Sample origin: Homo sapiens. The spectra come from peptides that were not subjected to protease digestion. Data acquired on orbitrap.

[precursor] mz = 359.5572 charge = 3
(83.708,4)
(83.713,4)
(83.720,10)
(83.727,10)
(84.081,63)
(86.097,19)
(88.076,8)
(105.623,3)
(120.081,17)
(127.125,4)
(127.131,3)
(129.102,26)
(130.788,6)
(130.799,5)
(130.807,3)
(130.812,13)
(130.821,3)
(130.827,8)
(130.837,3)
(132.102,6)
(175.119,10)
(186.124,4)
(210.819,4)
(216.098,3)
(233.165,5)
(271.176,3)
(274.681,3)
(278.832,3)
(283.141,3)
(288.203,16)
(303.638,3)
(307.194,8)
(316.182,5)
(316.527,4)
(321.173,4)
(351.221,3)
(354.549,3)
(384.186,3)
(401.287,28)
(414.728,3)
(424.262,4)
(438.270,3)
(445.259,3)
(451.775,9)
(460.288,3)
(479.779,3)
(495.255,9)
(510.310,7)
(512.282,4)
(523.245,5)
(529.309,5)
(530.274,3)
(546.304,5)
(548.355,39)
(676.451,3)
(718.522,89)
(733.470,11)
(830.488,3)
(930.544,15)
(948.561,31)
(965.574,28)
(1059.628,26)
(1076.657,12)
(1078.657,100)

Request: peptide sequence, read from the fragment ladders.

A precursor at m/z 359.5572 with charge 3+ means a neutral mass of 1075.650 Da.

y series (read from the C-terminus; start 19.018, water plus a proton):
y1 175.119: +156.101 = R
y2 288.203: +113.084 = L/I
y3 401.287: +113.084 = L/I
y4 548.355: +147.068 = F
y5 676.451: +128.096 = K
y6 733.470: +57.019 = G
y8 948.561: +215.091 = a gap consistent with N + T, or Q + S
From the final y ion to the full peptide (MH+): 128.10 = K

The steps fix K(215.091 Da)GKFLLR, where a mass stands for residues that they leave open. L is written for L/I.

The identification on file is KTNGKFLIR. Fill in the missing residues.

215.091: TN, 215.091 by calculation
The peptide's calculated mass is 1075.650 Da.

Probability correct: 99%
Identified fragments: 175.119 -> y1 +R | 288.203 -> y2 +I | 401.287 -> y3 +L | 548.355 -> y4 +F | 274.681 -> y4^2 | 676.451 -> y5 +K | 733.470 -> y6 +G | 424.262 -> y7^2 +N | 948.561 -> y8 +T | 529.309 -> b5 | 451.775 -> b8^2 +FLI | 271.176 -> y2-NH3 | 830.488 -> y7-NH3 | 930.544 -> y8-H2O | 384.186 -> b4-NH3 | 512.282 -> b5-NH3 | 1076.657 -> parent | 84.081 -> immonium K-NH3 | 86.097 -> immonium L/I | 120.081 -> immonium F